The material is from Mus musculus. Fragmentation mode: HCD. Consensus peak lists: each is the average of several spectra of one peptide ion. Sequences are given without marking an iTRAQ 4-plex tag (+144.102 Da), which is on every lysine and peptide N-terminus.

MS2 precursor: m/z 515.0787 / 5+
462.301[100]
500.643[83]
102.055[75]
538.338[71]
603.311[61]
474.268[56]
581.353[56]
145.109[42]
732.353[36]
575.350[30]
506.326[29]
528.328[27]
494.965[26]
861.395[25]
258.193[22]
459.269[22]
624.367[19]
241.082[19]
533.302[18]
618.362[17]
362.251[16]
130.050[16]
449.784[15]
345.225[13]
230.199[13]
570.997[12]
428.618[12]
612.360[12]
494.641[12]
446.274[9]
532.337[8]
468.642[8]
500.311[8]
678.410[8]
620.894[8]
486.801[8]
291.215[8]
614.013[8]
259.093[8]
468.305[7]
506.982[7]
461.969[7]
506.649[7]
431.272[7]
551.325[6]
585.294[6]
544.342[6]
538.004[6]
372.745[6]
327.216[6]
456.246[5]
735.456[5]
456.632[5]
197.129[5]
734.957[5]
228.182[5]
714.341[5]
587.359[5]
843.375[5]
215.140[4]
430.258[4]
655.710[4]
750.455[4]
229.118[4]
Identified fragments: 291.215 = y1; 362.251 = y2; 494.965 = y10^3; 533.302 = y11^3; 570.997 = y12^3; 614.013 = y13^3; 258.193 = b1; 345.225 = b2; 474.268 = b3; 603.311 = b4; 732.353 = b5; 861.395 = b6; 431.272 = y3-H3PO4; 528.328 = y4-H3PO4; 449.784 = y7-H3PO4^2; 506.326 = y8-H3PO4^2; 750.455 = y11-H3PO4^2; 327.216 = b2-H2O; 585.294 = b4-H2O; 714.341 = b5-H2O; 230.199 = a1; 446.274 = a3; 102.055 = imm. E; 145.109 = intact tag
First choice: ISEEEELDTKLTRIPS[Phospho]AK
Match confidence: 95%
Modified residues: phosphorylation on S16; Elemental formula: C100[13C]9H188N26[15N]3O39P; Matched intensity: 46%; Bond coverage: 10 of 17; Source protein: Astrocytic phosphoprotein PEA-15 (Pea15, Q62048); Protein positions: 89-106; Order not shown by the fragments: T9-S16